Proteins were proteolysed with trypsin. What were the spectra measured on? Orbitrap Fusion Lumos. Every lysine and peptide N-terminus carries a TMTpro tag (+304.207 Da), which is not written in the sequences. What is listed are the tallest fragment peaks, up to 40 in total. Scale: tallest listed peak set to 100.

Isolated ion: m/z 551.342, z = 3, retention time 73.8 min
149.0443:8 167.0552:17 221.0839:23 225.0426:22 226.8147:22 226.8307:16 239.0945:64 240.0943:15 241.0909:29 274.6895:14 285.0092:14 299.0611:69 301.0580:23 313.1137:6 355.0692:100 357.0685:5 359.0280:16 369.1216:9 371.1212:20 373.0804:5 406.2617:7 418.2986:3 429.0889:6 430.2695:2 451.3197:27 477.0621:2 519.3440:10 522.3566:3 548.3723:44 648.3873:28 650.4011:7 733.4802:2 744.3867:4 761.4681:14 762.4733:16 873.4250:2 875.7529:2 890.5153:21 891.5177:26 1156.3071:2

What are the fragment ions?
451.3197: y1 +K
548.3723: y2 +P
274.6895: y2++
406.2617: b1 +T
519.3440: b2 +I
648.3873: b3 +E
761.4681: b4 +L
890.5153: b5 +E
733.4802: a4

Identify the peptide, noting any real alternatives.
{"TIELEITPK": 0.99}